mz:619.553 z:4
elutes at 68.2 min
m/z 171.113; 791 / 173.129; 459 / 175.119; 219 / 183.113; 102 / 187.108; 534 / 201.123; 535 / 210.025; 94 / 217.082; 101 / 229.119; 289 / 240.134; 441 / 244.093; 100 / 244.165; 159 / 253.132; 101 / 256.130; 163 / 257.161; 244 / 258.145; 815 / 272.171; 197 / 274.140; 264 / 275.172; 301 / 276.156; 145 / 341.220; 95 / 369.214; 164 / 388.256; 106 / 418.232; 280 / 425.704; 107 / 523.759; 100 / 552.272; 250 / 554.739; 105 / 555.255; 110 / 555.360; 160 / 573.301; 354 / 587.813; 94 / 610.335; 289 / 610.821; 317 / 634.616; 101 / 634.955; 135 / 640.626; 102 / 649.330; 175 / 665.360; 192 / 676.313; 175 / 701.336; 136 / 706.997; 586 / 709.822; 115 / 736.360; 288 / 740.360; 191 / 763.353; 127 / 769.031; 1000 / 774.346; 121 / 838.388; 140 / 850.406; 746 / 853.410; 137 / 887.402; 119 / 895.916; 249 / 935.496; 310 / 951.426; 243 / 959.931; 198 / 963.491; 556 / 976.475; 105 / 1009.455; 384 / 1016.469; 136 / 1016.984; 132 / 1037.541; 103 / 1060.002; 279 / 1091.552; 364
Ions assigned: b2 171.113, b3-18 240.134, b3 258.145, y5^2 274.140, y2 276.156, y4 418.232, y10^2 523.759, y11^2 552.272, y6 676.313, y20^3 706.997, y14^2 709.822, y22^3 769.031, y15^2 774.346, y16^2 838.388, y17-17^2 887.402, y17^2 895.916, y18-17^2 951.426, y18^2 959.931, y19^2 1016.469, y20^2 1060.002
Possible identities:
- AVSVSIQDKEGEEGAGNKEEAAEK - confident
Modifications: none
Monoisotopic mass: 2474.1773 Da
Backbone bonds with an ion: 15 of 23
Protein match: Protein PBDC1 (Pbdc1, Q9D0B6)
Species: Mus musculus
Order not fixed by the main ion series: A1-V2, G11-E13, A15-K18, E23-K24

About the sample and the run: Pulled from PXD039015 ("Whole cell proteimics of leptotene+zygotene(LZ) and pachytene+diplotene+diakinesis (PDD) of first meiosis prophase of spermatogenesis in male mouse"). Material from Mus musculus was analysed. Peptides were generated by digestion with trypsin. For these measurements the instrument was Q Exactive Plus and fragmentation was done by HCD.